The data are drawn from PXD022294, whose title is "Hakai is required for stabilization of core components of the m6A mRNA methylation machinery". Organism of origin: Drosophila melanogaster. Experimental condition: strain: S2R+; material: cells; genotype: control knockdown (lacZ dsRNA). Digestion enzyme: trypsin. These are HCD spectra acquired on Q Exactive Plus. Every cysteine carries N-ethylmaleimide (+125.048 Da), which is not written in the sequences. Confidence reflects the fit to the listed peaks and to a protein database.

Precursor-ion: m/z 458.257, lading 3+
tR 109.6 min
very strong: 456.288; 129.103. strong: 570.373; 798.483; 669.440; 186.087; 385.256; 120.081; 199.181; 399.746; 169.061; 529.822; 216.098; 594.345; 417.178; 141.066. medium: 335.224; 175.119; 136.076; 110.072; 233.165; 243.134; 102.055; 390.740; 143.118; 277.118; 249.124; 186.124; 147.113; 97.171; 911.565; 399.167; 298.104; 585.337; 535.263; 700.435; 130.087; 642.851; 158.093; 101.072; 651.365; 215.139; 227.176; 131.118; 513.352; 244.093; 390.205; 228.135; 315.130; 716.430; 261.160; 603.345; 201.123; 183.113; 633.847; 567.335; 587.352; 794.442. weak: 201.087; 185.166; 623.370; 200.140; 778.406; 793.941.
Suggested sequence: ANEFIEVGKPLR
ID confidence: 99%
Elemental formula: C62H101N17O18; Calculated monoisotopic mass: 1371.7510 Da; Cleavages seen: 10 of 11; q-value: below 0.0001; Protein's organism: Drosophila melanogaster; Order not shown by the fragments: P10-L11
Peak assignments:
102.055,Imm-E
120.081,Imm-F
158.093,a(2)
169.061,b(2)-17
175.119,y(1)
186.087,b(2)
186.124,internal GK
215.139,internal IE-28
216.098,internal NE-28
233.165,internal FI-28
243.134,internal IE
244.093,internal NE
249.124,internal EF-28
261.160,internal FI
277.118,internal EF
298.104,b(3)-17
315.130,b(3)
335.224,y(6)(2+)
385.256,y(3)
390.205,internal EFI
390.740,y(7)-18(2+)
399.746,y(7)(2+)
456.288,y(8)(2+)
513.352,y(4)
529.822,y(9)(2+)
570.373,y(5)
585.337,y(10)-18(2+)
594.345,y(10)(2+)
642.851,y(11)-17(2+)
651.365,y(11)(2+)
669.440,y(6)
798.483,y(7)
911.565,y(8)